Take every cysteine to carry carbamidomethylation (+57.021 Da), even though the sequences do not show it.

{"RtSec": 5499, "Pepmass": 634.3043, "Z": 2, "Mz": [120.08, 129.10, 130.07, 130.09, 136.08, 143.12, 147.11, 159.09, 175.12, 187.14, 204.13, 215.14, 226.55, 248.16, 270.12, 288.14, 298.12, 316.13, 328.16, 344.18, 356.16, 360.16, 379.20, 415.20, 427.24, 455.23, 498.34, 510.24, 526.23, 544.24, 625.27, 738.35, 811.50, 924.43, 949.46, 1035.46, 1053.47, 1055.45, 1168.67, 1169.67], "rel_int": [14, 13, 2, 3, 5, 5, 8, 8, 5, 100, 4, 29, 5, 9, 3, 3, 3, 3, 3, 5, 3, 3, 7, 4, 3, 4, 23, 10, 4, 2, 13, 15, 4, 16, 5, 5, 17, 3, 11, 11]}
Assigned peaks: 147.11 [y1], 248.16 [y2], 379.20 [y3], 510.24 [y4], 625.27 [y5], 738.35 [y6], 924.43 [y7], 1053.47 [y8], 215.14 [b2], 344.18 [b3], 129.10 [y1-H2O], 130.09 [y1-NH3], 1035.46 [y8-H2O], 187.14 [a2], 288.14 [int. EW-CO], 298.12 [int. EW-H2O], 316.13 [int. EW], 360.16 [int. LDM], 415.20 [int. WLD], 544.24 [int. EWLD], 159.09 [immonium W]
Putative peptide: TLEWLDMMTK
Posterior probability: 0.99
PTMs: none | Molecular formula: C56H90N12O17S2 | Calculated monoisotopic mass: 1266.5988 Da | Precursor error: -3.8 ppm | Explained intensity: 71% | Cleavages seen: 8 of 9 | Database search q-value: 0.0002 | Protein: Flippase-like domain-containing protein (Ferpe_0606, H9UB43) | Organism: Fervidobacterium pennivorans | Precursor neutral mass: 1266.594 Da | Residues whose order the peaks leave open: T1-L2

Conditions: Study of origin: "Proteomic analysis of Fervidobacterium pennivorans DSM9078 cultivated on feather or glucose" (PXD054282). Species: Fervidobacterium pennivorans DSM 9078. Recorded for this sample: strain: DSM 9078; genome: CP003260. Proteolysis was carried out with trypsin. Mass spectrometer used: Orbitrap Exploris 480.